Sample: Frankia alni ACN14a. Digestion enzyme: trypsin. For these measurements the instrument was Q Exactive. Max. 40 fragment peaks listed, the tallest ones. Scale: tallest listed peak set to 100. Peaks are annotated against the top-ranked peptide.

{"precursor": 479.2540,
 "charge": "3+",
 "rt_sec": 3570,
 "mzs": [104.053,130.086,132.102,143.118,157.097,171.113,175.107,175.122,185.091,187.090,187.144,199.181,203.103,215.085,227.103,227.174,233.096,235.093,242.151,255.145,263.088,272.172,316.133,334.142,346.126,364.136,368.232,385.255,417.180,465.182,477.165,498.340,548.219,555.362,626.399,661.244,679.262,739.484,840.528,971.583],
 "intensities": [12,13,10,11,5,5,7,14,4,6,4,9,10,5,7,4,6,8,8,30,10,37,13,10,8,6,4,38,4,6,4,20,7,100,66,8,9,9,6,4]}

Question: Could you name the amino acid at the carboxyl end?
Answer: That is arginine (R).

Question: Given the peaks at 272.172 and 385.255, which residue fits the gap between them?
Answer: A residue mass of 113.084, that of leucine or isoleucine (L/I), matches the observed gap of 113.083.

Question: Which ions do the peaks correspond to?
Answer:
| m/z | ion |
|---|---|
| 175.12 | y1 |
| 272.17 | y2 |
| 385.26 | y3 |
| 498.34 | y4 |
| 555.36 | y5 |
| 626.40 | y6 |
| 739.48 | y7 |
| 840.53 | y8 |
| 203.10 | b2 |
| 334.14 | b3 |
| 465.18 | b4 |
| 255.15 | y2-NH3 |
| 368.23 | y3-NH3 |
| 185.09 | b2-H2O |
| 316.13 | b3-H2O |
| 679.26 | b6-H2O |
| 175.11 | a2 |
| 143.12 | internal GL-CO |
| 171.11 | internal GL |
| 199.18 | internal LL-CO |
| 215.09 | internal TM-H2O |
| 227.17 | internal LL |
| 233.10 | internal TM |
| 235.09 | internal MM-CO |
| 242.15 | internal LAG |
| 263.09 | internal MM |
| 346.13 | internal TMM-H2O |
| 364.14 | internal TMM |
| 104.05 | imm. M |

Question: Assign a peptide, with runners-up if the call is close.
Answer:
1. TTMMMTLAGLLPR, probability 99%

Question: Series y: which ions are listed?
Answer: y1, y2, y3, y4, y5, y6, y7 and y8.

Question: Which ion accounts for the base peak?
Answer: m/z 555.362 is labelled y5, which refers to the last 5 residues (GLLPR), charge 1+.